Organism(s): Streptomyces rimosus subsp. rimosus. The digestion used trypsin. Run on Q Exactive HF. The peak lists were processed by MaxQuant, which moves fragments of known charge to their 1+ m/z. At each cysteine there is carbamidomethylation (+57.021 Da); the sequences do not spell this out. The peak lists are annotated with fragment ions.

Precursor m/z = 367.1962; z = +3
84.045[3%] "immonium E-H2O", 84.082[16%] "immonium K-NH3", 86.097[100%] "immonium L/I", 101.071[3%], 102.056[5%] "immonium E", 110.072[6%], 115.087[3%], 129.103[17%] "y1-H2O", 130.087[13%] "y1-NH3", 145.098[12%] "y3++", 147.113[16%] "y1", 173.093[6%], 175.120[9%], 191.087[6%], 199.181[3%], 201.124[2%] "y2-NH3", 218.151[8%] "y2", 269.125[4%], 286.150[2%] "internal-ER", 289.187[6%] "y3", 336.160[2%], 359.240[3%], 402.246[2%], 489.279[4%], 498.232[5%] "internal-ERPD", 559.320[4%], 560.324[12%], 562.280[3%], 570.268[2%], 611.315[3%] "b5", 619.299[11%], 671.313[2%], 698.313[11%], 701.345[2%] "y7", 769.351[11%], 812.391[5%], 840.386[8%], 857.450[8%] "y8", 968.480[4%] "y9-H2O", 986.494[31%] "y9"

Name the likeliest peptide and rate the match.
IERPDAEAAK
Probability correct: 90%
Alternative assignments: LLTTTHEER (prob. 5%)
The fragments do not clearly separate these candidates.